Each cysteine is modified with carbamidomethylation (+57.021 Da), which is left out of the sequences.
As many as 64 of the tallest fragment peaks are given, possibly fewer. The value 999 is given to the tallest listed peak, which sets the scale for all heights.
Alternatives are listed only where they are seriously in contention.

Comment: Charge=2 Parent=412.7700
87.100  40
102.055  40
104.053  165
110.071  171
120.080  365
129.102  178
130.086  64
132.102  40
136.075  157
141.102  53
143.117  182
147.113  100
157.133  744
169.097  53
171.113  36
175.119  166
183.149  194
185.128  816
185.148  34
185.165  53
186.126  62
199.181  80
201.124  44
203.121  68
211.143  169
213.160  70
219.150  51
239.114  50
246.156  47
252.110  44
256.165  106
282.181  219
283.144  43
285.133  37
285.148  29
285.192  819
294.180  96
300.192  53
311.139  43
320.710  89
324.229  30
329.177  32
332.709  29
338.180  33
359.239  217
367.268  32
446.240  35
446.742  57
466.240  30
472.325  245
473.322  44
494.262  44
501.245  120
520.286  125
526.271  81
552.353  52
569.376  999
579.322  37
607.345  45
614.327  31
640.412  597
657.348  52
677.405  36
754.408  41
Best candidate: ALAPLLAR [99%]
Calculated monoisotopic mass: 823.5280 Da; Precursor mass error: -3.1 ppm
Ions assigned: 141.102: internal AP-CO | 157.133: a2 | 169.097: internal AP | 175.119: y1 | 183.149: internal PL-CO | 185.128: b2 | 211.143: internal PL | 246.156: y2 | 256.165: b3 | 282.181: internal LAP | 285.192: y5++ | 320.710: y6++ | 324.229: internal PLL | 359.239: y3 | 472.325: y4 | 552.353: y5-NH3 | 569.376: y5 | 640.412: y6

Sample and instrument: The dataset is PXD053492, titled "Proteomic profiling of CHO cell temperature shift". Source species: Cricetulus griseus. Experimental condition: strain: CHO-K1 (monoclonal antibody producing); material: cells; medium: SFM-II; treatment: temperature shift to 31 °C. Protease used: trypsin. MS2 spectra: HCD, acquired on Orbitrap Eclipse.